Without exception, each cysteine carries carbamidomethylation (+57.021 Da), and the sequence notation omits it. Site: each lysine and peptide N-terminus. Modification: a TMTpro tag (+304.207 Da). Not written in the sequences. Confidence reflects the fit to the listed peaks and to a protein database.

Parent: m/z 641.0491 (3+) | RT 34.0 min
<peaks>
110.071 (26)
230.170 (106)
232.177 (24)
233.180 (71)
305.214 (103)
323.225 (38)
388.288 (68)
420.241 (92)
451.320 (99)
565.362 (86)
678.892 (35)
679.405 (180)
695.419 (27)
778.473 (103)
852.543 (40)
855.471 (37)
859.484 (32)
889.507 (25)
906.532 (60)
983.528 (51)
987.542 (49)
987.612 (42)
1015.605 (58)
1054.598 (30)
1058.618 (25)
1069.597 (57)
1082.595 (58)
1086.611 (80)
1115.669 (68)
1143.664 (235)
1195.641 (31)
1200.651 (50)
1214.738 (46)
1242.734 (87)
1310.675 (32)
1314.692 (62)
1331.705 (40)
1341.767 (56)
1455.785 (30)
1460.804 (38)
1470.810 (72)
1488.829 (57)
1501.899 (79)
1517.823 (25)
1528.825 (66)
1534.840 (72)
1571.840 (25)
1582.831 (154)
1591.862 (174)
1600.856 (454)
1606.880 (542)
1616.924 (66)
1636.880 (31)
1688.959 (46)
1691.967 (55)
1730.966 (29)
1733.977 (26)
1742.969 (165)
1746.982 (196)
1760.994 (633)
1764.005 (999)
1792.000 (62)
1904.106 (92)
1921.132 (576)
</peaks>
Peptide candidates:
- DKYQVNNK (confidence 0.99)
Formula: C67[13C]21H144N16[15N]6O24
Mass error: +0.2 ppm
Backbone bonds with an ion: 7 of 7
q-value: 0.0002
Protein's organism: Rattus norvegicus
Interpreted peaks: 1921.132 [parent] | 1143.664 [b4] | 679.405 [y3] | 778.473 [y4] | 305.214 [intact tag] | 451.320 [y1] | 420.241 [b1] | 1242.734 [b5] | 565.362 [y2] | 1501.899 [y7] | 1470.810 [b7] | 1115.669 [a4] | 906.532 [y5] | 1015.605 [b3] | 1069.597 [y6] | 1214.738 [a5] | 987.612 [a3] | 852.543 [b2] | 678.892 [b6 2+] | 889.507 [y5-NH3]

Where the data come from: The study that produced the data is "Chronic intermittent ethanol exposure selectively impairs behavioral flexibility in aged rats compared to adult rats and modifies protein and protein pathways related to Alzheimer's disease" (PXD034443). Taxon: Rattus norvegicus. The proteins were cleaved with trypsin. Instrument for these spectra: Q Exactive HF.